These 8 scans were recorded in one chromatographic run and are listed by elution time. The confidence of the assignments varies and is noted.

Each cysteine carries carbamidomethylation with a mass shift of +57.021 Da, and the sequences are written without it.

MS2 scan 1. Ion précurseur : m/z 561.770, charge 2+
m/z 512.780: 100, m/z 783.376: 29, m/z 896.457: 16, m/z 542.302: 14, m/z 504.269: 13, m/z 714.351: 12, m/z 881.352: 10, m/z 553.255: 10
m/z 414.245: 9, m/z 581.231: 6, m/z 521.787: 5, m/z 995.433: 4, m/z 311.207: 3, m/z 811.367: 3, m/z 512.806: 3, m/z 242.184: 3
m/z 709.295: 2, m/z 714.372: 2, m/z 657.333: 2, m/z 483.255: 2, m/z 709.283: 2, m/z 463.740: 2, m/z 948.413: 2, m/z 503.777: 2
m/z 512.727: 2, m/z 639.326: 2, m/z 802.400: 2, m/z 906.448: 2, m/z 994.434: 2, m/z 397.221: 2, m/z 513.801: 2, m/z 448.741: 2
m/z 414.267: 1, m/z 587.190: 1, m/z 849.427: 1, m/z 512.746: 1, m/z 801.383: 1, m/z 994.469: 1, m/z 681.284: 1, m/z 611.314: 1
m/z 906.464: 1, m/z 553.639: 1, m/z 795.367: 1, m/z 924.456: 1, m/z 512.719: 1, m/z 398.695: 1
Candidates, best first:
1. KLS[+79.9663]GDQPAAR (high, 99%)
Ions assigned: b2 = 242.184, b3-H3PO4 = 311.207, y4-NH3 = 397.221, y4 = 414.245, b5-H3PO4 = 483.255, prec-H3PO4++ = 512.780, y5 = 542.302, prec-NH3++ = 553.255, b5 = 581.231, b6-H3PO4 = 611.314, y6-H2O = 639.326, y6 = 657.333, b6 = 709.295, y7 = 714.351, y8-H3PO4 = 783.376, y8 = 881.352, y9-H3PO4 = 896.457, b9 = 948.413, y9 = 994.434

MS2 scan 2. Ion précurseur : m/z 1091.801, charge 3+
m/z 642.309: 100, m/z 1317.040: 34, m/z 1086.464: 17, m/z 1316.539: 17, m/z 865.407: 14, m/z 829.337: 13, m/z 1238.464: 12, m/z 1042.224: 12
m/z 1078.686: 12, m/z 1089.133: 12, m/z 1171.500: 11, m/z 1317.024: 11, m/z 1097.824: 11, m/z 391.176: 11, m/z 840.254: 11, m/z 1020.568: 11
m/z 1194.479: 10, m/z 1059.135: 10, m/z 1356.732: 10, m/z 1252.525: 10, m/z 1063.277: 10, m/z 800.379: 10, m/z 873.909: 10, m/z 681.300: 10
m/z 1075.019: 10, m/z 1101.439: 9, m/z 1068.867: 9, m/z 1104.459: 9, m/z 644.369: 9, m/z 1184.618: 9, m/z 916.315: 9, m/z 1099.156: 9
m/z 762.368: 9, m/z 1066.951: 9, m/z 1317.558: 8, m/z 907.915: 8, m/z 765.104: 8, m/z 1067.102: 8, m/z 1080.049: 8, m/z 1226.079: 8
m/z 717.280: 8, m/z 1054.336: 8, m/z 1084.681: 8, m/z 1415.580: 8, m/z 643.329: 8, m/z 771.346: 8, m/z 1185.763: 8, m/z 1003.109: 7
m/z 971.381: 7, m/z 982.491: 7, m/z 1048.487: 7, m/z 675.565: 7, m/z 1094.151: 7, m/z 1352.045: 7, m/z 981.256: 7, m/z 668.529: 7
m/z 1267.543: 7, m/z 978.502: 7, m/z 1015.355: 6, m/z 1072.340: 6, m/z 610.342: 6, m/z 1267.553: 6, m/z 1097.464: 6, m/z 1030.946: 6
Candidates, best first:
1. ITETGAVKPTGECSGEQS[+79.9663]PDTNYEPPGEDK (low, 45%)
2. ITETGAVKPTGECS[+79.9663]GEQSPDTNYEPPGEDK (very low, 10%)
The site of the modification is ambiguous.
Ions assigned, assuming the first: y3 = 391.176, y6 = 642.309, y12++ = 681.300, y7 = 771.346, b16-H2O++ = 800.379, b18-H3PO4++ = 907.915, prec-H3PO4+++ = 1059.135, b21-H2O++ = 1104.459, b12 = 1184.618, y23-H3PO4++ = 1252.525, b24-H3PO4++ = 1267.553, b24++ = 1316.539, b24++ isotope = 1317.040

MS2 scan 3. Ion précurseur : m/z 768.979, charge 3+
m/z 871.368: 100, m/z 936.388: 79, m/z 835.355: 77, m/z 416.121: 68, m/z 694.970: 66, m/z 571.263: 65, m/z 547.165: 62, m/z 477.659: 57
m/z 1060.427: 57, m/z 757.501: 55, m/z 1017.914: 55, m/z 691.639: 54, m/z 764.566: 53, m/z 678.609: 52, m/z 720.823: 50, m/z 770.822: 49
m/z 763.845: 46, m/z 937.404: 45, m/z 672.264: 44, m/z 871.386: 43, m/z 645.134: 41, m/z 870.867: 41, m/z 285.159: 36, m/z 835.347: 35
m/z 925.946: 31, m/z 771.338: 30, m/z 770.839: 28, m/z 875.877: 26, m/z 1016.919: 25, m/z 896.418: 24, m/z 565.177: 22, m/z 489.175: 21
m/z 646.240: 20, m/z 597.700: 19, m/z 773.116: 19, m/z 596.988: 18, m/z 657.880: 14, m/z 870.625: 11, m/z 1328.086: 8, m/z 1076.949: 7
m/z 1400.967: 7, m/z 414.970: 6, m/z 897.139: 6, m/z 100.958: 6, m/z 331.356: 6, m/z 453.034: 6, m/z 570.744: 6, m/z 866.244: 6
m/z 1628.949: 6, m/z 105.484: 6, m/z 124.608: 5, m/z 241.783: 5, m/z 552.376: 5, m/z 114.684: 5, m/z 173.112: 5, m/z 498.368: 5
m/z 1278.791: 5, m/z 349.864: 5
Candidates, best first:
1. EGSCMAEDDAVDIEHENNNR (fairly high, 90%)
Ions assigned: b4-H2O = 416.121, b5-H2O = 547.165, b5 = 565.177, y9++ = 570.744, y13++ = 770.839, y13++ isotope = 771.338, y14++ = 835.355, y15++ = 870.867, y16++ = 936.388

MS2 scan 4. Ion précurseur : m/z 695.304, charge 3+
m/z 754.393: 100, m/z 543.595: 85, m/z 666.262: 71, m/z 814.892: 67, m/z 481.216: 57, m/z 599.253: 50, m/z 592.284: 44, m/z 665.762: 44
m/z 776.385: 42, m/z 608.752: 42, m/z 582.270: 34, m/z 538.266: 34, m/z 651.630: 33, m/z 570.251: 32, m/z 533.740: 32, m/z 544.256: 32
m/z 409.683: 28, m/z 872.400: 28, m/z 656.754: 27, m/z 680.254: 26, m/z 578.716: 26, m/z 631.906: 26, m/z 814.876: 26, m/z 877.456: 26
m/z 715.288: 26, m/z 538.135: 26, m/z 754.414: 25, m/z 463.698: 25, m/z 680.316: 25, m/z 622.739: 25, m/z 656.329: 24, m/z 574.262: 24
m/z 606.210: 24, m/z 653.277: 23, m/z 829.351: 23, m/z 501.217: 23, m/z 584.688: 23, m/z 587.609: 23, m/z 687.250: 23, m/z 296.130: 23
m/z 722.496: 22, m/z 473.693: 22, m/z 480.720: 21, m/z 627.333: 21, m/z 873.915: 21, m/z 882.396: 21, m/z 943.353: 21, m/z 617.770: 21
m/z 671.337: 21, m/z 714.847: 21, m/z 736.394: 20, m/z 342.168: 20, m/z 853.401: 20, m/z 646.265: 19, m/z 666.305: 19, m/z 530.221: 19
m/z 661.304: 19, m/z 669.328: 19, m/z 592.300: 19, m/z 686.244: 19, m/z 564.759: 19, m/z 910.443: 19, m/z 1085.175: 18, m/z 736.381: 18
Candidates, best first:
1. ELDPSLVSANDS[+79.9663]PSGMQTR (fairly high, 85%)
Ions assigned: y9-H3PO4++ = 480.720, y5-H2O = 574.262, y5 = 592.284, y12-H2O++ = 656.754, y6-H2O = 661.304, y12++ = 665.762, y12++ isotope = 666.262, y13-H3PO4++ = 666.305, y13++ = 715.288, b7-H2O = 736.381, b7 = 754.393, y7 = 776.385, y16-H3PO4++ = 814.892, y17-H3PO4++ = 872.400, y8 = 943.353

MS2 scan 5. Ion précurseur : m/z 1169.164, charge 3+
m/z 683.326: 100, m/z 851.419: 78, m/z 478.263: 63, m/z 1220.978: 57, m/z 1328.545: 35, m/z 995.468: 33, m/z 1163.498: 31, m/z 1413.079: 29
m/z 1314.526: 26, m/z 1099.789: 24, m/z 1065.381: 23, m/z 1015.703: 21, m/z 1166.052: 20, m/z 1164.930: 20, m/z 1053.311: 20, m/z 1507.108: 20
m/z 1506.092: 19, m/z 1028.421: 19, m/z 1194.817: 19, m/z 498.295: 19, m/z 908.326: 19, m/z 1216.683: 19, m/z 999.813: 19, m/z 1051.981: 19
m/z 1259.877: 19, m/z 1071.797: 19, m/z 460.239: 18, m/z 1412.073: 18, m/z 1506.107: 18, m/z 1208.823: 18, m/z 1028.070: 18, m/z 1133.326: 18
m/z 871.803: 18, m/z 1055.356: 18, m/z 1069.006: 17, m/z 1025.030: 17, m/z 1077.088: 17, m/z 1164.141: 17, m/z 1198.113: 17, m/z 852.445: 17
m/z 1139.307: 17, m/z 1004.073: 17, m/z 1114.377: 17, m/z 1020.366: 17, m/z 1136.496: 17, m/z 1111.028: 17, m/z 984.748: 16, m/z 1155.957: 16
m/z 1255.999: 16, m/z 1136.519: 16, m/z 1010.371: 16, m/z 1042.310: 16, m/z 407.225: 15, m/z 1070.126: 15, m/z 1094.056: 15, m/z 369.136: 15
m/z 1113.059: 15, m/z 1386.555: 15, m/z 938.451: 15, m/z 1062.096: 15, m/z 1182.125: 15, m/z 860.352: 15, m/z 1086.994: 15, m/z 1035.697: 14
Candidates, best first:
1. [-17.0265]-QVLT[+79.9663]APGSAGQPRSEDEDS[+79.9663]LEEAGSPAPGPCPR (very low, 30%)
2. [-17.0265]-QVLT[+79.9663]APGSAGQPRS[+79.9663]EDEDSLEEAGSPAPGPCPR (very low, 25%)
3. [-17.0265]-QVLT[+79.9663]APGS[+79.9663]AGQPRSEDEDSLEEAGSPAPGPCPR (very low, 25%)
4. [-17.0265]-QVLTAPGS[+79.9663]AGQPRSEDEDS[+79.9663]LEEAGSPAPGPCPR (very low, 5%)
The site of the modification is ambiguous.
Ions assigned, assuming the first: b4-H3PO4 = 407.225, b5-H3PO4 = 478.263, y6 = 683.326, y8 = 851.419, y16++ = 860.352, y9 = 938.451, y10 = 995.468, prec-H3PO4+++ = 1136.496, b21++ = 1155.957, b23++ = 1255.999, b27++ = 1412.073

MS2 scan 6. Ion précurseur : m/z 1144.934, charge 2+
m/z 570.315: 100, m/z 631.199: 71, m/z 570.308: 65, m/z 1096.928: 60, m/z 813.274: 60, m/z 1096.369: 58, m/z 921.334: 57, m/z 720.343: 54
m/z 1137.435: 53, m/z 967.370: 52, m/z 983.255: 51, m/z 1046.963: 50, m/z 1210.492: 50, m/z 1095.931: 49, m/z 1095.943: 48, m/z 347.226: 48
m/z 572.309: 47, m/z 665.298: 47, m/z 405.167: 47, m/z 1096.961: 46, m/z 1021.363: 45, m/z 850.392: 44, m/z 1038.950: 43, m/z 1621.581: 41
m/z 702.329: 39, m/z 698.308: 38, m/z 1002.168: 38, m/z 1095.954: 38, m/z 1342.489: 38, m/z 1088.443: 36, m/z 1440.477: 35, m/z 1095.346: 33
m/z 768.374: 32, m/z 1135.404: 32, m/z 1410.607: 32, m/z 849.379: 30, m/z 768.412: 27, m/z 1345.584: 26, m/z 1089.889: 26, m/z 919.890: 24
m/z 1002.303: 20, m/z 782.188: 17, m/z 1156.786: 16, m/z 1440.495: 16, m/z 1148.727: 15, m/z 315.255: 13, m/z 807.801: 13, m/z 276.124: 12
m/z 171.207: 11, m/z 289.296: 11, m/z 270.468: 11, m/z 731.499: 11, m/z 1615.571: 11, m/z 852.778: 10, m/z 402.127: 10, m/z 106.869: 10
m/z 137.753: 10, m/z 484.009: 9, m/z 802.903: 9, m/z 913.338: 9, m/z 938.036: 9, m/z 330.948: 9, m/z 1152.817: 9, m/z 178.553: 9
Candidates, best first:
1. DIEVLS[+79.9663]EDT[+79.9663]DYEEDEVTK (low, 60%)
2. DIEVLS[+79.9663]EDTDY[+79.9663]EEDEVTK (very low, 15%)
3. DIEVLSEDT[+79.9663]DY[+79.9663]EEDEVTK (very low, 15%)
The site of the modification is ambiguous.
Ions assigned, assuming the first: y3 = 347.226, b5 = 570.315, y6-H2O = 702.329, y6 = 720.343, b7-H3PO4 = 768.374, y7 = 849.379, prec-H3PO4++ = 1095.943, y10-H3PO4 = 1210.492, b11-H3PO4 = 1342.489, b11 = 1440.477, y13-H3PO4 = 1621.581

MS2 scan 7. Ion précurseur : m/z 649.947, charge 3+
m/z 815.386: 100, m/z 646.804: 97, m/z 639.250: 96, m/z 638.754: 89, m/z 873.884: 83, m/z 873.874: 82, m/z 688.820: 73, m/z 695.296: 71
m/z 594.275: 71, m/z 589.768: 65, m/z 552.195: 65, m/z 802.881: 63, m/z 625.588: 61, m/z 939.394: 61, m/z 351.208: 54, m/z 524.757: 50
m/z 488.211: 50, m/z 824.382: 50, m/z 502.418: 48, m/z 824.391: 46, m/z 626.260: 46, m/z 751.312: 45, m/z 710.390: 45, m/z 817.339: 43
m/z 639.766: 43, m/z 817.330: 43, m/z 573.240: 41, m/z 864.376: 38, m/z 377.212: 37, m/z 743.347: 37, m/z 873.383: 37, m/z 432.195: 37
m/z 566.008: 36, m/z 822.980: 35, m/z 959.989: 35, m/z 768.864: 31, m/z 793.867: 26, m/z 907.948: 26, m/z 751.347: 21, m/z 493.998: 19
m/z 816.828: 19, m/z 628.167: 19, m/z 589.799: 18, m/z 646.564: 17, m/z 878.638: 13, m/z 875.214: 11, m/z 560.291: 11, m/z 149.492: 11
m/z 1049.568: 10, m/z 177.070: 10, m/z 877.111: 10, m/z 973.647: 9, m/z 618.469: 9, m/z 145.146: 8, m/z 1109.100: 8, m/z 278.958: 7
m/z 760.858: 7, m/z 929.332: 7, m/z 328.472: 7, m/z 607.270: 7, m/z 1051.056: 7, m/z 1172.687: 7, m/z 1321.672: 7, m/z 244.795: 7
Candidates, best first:
1. AMLDQLMGTS[+79.9663]RDGDTTR (low, 60%)
2. AMLDQLMGT[+79.9663]SRDGDTTR (very low, 15%)
3. AMLDQLMGTSRDGDTT[+79.9663]R (very low, 10%)
The site of the modification is ambiguous.
Ions assigned, assuming the first: y3 = 377.212, y10++ = 573.240, y11-H3PO4++ = 589.768, y11++ = 638.754, y11++ isotope = 639.250, y12++ = 695.296, y14++ = 816.828, y15-H3PO4++ = 824.391, y15-H2O++ = 864.376, y15++ = 873.383

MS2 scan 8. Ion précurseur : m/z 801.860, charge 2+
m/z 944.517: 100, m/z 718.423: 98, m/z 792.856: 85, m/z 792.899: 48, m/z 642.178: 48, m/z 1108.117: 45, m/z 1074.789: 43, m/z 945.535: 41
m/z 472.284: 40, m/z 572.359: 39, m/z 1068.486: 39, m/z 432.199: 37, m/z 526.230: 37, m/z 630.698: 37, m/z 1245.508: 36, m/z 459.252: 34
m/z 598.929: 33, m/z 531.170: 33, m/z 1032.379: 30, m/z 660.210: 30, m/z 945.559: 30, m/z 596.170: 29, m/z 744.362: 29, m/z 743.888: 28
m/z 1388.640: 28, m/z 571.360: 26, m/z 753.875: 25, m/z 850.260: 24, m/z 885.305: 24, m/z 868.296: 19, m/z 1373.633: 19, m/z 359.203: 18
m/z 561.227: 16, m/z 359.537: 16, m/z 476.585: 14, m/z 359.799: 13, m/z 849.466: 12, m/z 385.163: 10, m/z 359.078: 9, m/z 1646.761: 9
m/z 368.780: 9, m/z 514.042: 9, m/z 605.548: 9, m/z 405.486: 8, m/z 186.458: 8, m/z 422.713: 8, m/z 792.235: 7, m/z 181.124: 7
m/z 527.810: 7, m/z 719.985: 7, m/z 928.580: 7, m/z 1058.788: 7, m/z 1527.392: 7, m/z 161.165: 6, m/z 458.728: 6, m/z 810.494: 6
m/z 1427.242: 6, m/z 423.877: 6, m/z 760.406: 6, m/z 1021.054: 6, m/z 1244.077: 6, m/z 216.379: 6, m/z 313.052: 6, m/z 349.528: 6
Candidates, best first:
1. DPGPT[+79.9663]RT[+79.9663]FTVVPR (low, 45%)
2. QS[+79.9663]SFEPEFVISPR (very low, 10%)
The evidence is split between these peptides.
Ions assigned, assuming the first: y5 = 571.360, y6 = 718.423, prec-H2O++ = 792.856, b7 = 885.305, b8 = 1032.379

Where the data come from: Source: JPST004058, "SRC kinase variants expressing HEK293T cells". Organism: Homo sapiens. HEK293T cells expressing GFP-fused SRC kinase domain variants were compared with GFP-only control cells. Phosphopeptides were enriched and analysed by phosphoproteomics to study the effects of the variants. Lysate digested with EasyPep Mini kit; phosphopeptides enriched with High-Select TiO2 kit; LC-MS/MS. Sample details: strain: HEK293T; material: cell lysate; extract: TiO2 phosphopeptide enrichment. The digesting enzyme was trypsin.